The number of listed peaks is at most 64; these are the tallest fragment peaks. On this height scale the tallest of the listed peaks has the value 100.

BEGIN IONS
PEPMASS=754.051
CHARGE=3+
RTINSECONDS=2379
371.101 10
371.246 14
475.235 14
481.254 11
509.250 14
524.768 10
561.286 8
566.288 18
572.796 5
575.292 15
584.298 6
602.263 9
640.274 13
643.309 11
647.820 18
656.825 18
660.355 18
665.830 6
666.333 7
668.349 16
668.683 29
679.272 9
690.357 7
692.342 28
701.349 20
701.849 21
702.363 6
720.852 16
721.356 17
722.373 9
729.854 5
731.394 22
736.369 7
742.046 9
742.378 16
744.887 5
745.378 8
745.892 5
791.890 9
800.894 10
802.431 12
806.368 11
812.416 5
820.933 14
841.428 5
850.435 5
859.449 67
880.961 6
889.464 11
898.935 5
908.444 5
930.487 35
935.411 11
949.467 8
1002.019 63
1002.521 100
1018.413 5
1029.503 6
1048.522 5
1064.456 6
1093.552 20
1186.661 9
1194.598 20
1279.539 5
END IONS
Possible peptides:
* EQPQHPLHVTYAGAAVDELGK, 99%
Formula: C100H154N28O32 | Theoretical neutral mass: 2259.1284 Da | Share of listed intensity explained: 71% | Bonds covered: 11 of 20 | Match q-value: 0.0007 | Protein match: Phosphatidylethanolamine-binding protein 1 (PEBP1, P30086) | Protein's organism: Homo sapiens | Precursor neutral mass: 2259.131 Da | Peptide ends: one end was not made by the enzyme
Assignments: 475.235 b8-18(2+); 524.768 b9-18(2+); 561.286 y5; 575.292 b10-18(2+); 584.298 b10(2+); 602.263 b5-18; 656.825 b11-18(2+); 660.355 y6; 665.830 b11(2+); 666.333 b11(2+) iso1; 668.349 y19(3+); 668.683 y19(3+) iso1; 692.342 b12-18(2+); 701.349 b12(2+); 701.849 b12(2+) iso1; 720.852 b13-18(2+); 721.356 b13-18(2+) iso1; 729.854 b13(2+); 731.394 y7; 791.890 b15-18(2+); 800.894 b15(2+); 802.431 y8; 820.933 y16(2+); 850.435 b16(2+); 859.449 y9; 889.464 y17(2+); 898.935 b17-18(2+); 930.487 y10; 949.467 b8-18; 1002.019 y19(2+); 1002.521 y19(2+) iso1; 1048.522 b9-18; 1093.552 y11; 1194.598 y12

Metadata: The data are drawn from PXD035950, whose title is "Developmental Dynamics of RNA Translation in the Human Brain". Species: Homo sapiens. Conditions of this sample: material: cerebral cortex; time: adult. Protease for the digest: trypsin. The instrument in this experiment was LTQ Orbitrap Velos; ions were fragmented by CID.